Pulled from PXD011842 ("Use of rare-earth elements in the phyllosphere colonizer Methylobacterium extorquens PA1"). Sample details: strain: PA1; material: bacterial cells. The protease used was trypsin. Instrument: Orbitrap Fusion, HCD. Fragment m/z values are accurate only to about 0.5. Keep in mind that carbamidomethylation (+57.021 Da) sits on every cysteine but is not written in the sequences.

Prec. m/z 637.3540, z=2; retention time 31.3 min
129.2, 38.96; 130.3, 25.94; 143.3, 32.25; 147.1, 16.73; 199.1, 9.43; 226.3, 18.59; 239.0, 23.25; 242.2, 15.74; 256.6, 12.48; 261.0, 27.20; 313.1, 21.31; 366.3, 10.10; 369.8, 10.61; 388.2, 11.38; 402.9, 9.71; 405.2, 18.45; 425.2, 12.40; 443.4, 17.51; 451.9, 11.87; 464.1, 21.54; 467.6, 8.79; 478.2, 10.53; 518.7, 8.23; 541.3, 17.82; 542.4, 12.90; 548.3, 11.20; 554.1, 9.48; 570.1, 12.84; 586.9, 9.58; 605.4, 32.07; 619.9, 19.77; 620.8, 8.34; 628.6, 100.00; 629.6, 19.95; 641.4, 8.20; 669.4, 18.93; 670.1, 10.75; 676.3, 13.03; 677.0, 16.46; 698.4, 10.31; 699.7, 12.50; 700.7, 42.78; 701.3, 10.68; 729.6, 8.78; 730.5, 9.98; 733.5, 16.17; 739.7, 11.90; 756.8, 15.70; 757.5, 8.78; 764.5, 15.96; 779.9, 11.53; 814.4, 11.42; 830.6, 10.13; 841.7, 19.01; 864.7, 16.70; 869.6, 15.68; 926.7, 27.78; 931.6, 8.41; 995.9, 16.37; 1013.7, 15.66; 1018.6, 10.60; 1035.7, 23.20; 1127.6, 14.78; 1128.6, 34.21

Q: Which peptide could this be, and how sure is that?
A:
1. VRWVQSLGSNK [near certain, 99%]

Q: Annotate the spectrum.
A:
y1: 147.1
y2: 261.0
y4: 405.2
y6: 605.4
y7: 733.5
y9: 1018.6
b4: 541.3
b5: 669.4
b7: 869.6
b8: 926.7
b9: 1013.7
b10: 1127.6
y1-H2O: 129.2
y4-NH3: 388.2
b2-NH3: 239.0
b3-NH3: 425.2
parent-H2O^2: 628.6

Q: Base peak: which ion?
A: m/z 628.6 is parent-H2O^2: the whole peptide after loss of water.

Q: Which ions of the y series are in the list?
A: y1, y2, y4, y6, y7 and y9.

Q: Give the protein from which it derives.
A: Putative aliphatic sulfonates-binding protein (KEC54_01430, A0AAX3WFX3), residues 63 to 73; the same sequence is also encoded elsewhere (other genes: 2).